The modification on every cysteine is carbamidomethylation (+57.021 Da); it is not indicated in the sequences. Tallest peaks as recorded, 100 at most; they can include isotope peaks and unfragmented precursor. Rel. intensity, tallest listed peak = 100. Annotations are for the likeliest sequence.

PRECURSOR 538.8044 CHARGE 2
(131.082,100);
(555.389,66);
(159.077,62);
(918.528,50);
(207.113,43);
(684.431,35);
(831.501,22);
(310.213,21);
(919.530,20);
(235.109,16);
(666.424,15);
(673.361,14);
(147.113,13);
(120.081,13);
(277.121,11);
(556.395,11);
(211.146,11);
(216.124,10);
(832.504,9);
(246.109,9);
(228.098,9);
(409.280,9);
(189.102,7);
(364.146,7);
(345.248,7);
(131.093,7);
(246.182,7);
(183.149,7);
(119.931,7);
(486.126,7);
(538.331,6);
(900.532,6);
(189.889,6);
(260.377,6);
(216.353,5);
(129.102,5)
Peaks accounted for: 120.081 (imm(F)), 129.102 (y1-H2O), 131.082 (a2), 147.113 (y1), 159.077 (b2), 183.149 (int PL-CO), 207.113 (int SF-CO), 211.146 (int PL), 228.098 (b3-H2O), 235.109 (int SF), 246.109 (b3), 246.182 (y2), 277.121 (int FE), 310.213 (int PLV), 345.248 (y3), 409.280 (int PLVV), 555.389 (y5), 556.395 (y5 M+1), 666.424 (y6-H2O), 684.431 (y6), 831.501 (y7), 832.504 (y7 M+1), 900.532 (y8-H2O), 918.528 (y8), 919.530 (y8 M+1)
Call: SASFEPLVVK (confidence 99%)
PTMs: none | Cleavages seen: 7 of 9 | Protein: Trifunctional purine biosynthetic protein adenosine-3 (BV898_04252, A0A1W0X2D4) | Organism: Hypsibius exemplaris | Precursor neutral mass: 1075.594 Da

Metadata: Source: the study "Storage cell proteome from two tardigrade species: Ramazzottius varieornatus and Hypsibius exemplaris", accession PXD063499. Species listed for the study: Ramazzottius varieornatus and Hypsibius exemplaris. Sample conditions: material: storage cells; treatment: starved 48 h. The proteins were cleaved with trypsin. For these measurements the instrument was Orbitrap Exploris 480 and fragmentation was done by HCD.